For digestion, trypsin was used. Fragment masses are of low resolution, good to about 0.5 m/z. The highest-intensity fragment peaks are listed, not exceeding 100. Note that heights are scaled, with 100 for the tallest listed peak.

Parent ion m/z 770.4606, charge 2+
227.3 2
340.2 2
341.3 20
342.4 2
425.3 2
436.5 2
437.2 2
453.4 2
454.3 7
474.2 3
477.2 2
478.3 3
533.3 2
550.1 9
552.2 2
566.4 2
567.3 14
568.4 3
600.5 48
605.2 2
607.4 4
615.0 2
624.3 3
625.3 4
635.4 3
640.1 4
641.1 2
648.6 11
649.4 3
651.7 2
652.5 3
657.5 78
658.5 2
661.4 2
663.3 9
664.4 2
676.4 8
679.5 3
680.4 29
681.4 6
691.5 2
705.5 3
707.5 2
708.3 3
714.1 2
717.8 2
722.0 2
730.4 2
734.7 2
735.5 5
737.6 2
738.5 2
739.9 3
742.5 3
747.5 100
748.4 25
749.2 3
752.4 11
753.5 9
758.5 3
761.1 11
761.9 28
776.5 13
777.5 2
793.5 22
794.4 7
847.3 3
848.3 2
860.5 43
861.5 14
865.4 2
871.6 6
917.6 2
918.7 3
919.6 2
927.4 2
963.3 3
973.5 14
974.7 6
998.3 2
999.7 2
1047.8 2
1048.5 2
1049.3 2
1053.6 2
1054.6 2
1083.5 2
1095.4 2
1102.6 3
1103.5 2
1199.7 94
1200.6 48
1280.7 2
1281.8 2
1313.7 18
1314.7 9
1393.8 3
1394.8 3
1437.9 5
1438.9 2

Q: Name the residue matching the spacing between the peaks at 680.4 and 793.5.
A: The peaks are 113.1 apart, matching leucine or isoleucine (L/I) with residue mass 113.1.

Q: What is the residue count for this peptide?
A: Number of residues: 13.

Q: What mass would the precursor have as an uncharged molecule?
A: Computed: 1538.907 Da. Method: (m/z − 1.00728) × 2.

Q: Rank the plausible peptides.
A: ILNPELLPYNIIK
Probability correct: 99%
Alternatives: none

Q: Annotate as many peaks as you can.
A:
b3: 341.3
b5: 567.3
b5 iso1: 568.4
y10^2: 600.5
y11-H2O^2: 648.6
a6: 652.5
y11^2: 657.5
b6-NH3: 663.3
b6-NH3 iso1: 664.4
b6: 680.4
b6 iso1: 681.4
y6: 747.5
y6 iso1: 748.4
b7-NH3: 776.5
b7-NH3 iso1: 777.5
b7: 793.5
b7 iso1: 794.4
y7: 860.5
y7 iso1: 861.5
y8: 973.5
y8 iso1: 974.7
b9: 1053.6
y9: 1102.6
y9 iso1: 1103.5
y10: 1199.7
y10 iso1: 1200.6
b11: 1280.7
b11 iso1: 1281.8
y11: 1313.7
y11 iso1: 1314.7
b12: 1393.8